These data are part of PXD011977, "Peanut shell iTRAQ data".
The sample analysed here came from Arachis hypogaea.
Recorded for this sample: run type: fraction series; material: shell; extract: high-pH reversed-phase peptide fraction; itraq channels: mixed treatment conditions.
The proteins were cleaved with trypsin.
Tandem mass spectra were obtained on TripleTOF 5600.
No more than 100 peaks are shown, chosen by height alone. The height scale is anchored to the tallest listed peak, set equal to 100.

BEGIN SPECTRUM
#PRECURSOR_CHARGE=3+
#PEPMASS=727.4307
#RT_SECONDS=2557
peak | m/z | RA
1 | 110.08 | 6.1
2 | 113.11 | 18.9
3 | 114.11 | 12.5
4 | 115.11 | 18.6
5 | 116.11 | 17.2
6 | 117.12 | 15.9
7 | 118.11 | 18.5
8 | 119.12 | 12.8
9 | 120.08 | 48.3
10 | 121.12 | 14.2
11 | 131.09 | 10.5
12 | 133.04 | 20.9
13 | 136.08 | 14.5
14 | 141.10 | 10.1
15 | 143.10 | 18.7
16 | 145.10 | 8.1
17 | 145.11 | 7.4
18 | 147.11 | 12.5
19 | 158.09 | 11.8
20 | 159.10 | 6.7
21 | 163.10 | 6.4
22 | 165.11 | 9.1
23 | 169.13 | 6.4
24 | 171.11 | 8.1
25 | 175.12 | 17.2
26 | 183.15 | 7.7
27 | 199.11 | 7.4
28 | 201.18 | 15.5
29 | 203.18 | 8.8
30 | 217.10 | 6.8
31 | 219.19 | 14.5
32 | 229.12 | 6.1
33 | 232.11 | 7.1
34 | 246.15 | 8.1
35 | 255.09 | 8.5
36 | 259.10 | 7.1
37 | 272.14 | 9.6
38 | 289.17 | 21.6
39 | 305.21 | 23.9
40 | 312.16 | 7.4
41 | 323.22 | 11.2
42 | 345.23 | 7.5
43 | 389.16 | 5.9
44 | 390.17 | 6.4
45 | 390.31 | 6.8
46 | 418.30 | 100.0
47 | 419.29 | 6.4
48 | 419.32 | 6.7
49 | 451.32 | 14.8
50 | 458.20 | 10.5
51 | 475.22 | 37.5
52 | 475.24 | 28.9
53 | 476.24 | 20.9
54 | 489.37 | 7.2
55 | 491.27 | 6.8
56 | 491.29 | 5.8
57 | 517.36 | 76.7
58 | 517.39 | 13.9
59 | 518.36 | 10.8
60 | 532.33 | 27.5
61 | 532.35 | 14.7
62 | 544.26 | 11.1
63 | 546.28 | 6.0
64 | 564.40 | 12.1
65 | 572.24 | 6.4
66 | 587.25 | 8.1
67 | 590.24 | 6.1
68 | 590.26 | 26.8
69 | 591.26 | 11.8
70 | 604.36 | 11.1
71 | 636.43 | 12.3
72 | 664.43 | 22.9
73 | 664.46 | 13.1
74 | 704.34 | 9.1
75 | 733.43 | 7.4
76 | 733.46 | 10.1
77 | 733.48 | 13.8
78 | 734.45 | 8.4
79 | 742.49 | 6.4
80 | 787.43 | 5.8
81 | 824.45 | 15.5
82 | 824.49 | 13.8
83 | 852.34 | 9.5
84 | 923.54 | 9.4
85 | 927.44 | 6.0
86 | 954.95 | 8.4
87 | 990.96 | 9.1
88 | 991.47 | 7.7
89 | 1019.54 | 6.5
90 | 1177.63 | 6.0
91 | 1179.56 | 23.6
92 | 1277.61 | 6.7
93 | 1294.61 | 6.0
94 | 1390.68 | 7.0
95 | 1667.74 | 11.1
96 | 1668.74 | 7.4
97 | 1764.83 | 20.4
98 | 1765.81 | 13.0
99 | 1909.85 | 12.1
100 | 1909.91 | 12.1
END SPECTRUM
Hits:
  [+304.2054]-GEIQTDAEELLIIK[+304.2054] [good, 90%]
PTMs: an iTRAQ 8-plex tag on the N-terminus and an iTRAQ 8-plex tag on K14; Share of listed intensity explained: 15%; Bonds covered: 7 of 13; Order not fixed by the main ion series: G1-E2, Q4-A7
Annotated peaks: reporter at 113.11; reporter at 114.11; reporter at 115.11; reporter at 116.11; reporter at 117.12; reporter at 118.11; reporter at 119.12; whole tag at 305.21; y1 at 451.32; b2 at 491.27; y2 at 564.40; b3 at 604.36; b7 at 1019.54; b9 at 1277.61; b10 at 1390.68